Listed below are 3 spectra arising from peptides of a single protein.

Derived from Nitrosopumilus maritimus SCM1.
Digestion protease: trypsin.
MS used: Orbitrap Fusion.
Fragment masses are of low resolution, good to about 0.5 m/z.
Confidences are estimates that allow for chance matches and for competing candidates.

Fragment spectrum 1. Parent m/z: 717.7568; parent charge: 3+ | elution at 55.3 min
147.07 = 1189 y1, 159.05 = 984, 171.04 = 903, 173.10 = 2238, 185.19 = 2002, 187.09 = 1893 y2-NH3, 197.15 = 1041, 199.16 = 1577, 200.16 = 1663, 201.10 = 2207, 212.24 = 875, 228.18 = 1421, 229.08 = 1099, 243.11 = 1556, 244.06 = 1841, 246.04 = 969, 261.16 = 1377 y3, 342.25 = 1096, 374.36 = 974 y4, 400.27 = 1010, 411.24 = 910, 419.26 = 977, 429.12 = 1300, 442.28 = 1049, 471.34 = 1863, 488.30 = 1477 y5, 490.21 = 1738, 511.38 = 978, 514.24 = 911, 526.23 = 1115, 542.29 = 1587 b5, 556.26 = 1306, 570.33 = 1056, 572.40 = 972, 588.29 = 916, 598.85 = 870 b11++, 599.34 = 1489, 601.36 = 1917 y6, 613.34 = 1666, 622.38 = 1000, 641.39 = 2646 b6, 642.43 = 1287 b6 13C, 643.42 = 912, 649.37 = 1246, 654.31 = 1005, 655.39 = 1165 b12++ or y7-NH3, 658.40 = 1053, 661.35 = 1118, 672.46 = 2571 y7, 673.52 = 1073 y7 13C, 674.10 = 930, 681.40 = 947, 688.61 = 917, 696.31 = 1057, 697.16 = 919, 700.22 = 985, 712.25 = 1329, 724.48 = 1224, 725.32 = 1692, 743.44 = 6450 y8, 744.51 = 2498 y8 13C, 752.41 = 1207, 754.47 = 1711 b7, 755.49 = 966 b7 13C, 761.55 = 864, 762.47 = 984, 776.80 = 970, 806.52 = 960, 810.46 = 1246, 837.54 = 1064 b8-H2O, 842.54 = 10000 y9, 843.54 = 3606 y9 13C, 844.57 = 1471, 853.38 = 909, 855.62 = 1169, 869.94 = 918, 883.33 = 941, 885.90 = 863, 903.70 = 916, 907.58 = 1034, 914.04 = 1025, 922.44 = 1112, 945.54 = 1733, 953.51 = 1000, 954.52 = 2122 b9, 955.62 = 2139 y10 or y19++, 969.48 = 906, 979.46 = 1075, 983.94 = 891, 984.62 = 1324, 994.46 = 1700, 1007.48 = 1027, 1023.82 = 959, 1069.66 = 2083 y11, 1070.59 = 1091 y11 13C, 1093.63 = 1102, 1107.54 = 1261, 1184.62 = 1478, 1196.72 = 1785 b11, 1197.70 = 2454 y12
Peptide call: IKNDAVITVQNIVAAINLGGK (almost certain)

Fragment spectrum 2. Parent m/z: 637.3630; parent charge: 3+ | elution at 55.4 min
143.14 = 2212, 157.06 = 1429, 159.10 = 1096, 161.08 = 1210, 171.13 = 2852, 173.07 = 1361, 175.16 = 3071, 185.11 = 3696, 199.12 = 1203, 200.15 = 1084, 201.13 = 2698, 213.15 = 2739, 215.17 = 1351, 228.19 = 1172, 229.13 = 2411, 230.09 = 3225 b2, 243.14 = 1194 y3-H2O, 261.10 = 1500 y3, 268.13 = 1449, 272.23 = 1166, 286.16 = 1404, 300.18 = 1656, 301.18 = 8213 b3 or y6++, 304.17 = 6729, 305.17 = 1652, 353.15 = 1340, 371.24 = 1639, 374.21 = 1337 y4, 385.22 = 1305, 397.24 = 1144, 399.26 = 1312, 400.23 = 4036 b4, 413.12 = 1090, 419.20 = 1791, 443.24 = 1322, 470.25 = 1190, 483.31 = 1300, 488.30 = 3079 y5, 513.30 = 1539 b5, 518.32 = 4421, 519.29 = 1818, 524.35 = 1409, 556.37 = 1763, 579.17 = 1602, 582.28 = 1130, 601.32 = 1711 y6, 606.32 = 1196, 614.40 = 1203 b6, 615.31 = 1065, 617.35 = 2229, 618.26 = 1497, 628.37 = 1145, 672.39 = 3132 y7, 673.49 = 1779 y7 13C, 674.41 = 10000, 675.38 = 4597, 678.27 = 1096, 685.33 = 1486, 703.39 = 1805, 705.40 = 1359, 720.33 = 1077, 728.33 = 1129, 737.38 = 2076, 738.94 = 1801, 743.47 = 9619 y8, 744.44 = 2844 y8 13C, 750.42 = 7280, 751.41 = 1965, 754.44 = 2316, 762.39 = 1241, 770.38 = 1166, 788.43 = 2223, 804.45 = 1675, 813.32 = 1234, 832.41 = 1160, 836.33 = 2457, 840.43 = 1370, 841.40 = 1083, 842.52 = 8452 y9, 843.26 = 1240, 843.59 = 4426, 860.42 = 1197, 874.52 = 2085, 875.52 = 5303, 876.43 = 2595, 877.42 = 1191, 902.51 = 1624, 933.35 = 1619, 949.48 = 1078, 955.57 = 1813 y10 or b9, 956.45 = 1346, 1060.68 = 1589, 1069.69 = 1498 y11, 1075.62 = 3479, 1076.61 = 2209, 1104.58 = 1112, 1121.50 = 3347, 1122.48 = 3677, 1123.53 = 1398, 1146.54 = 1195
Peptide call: NDAVITVQNIVAAINLGGK (almost certain)

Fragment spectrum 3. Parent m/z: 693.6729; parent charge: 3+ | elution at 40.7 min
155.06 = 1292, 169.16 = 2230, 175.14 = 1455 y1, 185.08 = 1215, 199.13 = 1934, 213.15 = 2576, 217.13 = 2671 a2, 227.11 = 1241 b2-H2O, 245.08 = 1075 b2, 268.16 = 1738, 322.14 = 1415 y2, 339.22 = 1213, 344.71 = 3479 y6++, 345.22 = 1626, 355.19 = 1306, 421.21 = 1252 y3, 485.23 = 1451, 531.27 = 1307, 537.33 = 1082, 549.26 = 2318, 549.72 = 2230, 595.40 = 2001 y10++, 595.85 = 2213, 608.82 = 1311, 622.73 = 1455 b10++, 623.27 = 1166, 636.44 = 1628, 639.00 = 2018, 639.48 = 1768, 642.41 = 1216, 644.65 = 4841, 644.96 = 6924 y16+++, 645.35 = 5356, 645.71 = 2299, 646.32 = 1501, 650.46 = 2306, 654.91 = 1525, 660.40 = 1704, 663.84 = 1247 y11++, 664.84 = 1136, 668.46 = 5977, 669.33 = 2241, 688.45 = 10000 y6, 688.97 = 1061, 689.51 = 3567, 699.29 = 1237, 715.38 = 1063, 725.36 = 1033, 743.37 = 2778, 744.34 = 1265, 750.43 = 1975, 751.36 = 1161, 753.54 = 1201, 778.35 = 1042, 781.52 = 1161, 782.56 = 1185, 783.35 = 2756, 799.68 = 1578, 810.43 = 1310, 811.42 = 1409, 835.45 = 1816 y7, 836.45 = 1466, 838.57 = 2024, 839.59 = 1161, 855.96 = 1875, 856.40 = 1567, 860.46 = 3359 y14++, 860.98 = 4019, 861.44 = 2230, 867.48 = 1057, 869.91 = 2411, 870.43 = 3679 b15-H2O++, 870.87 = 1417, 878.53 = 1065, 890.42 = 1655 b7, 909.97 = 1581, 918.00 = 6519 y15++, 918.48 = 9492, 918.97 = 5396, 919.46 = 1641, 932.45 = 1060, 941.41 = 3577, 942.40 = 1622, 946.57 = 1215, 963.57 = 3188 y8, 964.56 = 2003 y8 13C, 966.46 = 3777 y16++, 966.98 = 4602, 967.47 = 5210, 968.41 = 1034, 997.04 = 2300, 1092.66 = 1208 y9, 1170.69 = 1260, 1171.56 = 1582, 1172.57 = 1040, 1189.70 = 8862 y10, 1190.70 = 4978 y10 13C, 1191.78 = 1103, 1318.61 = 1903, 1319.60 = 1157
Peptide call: FPDTEYHPEQFPGLVFR (almost certain)

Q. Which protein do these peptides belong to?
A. TATA-box-binding protein (tbp, A9A4W1).

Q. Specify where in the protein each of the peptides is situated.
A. FPDTEYHPEQFPGLVFR (32-48), IKNDAVITVQNIVAAINLGGK (93-113), NDAVITVQNIVAAINLGGK (95-113).

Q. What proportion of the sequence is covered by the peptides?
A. Together they cover 38 out of 187 residues (20%).